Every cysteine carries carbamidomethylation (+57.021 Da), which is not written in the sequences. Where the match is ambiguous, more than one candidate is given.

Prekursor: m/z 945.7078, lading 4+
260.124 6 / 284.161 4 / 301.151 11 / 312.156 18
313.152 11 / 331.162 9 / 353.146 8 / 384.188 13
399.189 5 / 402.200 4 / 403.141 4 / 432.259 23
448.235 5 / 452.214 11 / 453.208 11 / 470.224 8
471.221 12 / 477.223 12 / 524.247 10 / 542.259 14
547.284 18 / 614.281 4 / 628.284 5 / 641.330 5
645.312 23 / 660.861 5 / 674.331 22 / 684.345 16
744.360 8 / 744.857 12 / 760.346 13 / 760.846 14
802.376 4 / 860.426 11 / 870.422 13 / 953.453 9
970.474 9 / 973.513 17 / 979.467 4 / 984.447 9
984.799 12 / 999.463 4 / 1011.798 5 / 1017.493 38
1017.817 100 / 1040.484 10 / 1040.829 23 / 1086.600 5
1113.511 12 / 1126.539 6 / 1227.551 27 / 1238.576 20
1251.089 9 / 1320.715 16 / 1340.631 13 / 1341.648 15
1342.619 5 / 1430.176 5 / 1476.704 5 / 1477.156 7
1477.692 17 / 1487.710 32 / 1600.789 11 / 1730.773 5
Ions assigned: 448.235 y3, 641.330 b6-H2O, 660.861 y11++, 674.331 y5, 860.426 y7, 973.513 y8, 1017.493 y29+++, 1086.600 y9, 1251.089 y24++, 1320.715 y11, 1600.789 b15
Best match: FLPDVSAPPPEEPHSDSEGAGSGAQPHLLSVPELCR (very likely, 90%)
Modified residues: only the fixed ones
Elemental formula: C164H251N45O56S
Calculated monoisotopic mass: 3778.7897 Da
Error: +3.3 ppm
Bond coverage: 9 of 35
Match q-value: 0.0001
Protein match: Reticulophagy regulator 2 (Retreg2, Q6NS82)
Organism: Mus musculus
Residues the ladder does not order: F1-A7, P8-E12, P13-S15, D16-Q25, P26-H27, S30-V31, P32-E33, L34-R36

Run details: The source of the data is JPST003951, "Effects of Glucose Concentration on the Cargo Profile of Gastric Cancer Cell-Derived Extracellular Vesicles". The sample analysed here came from Mus musculus. The sample: strain: GAN-KP gastric cancer cells; material: extracellular vesicles from conditioned medium. Proteins were cut into peptides with trypsin. The instrument in this experiment was Q Exactive.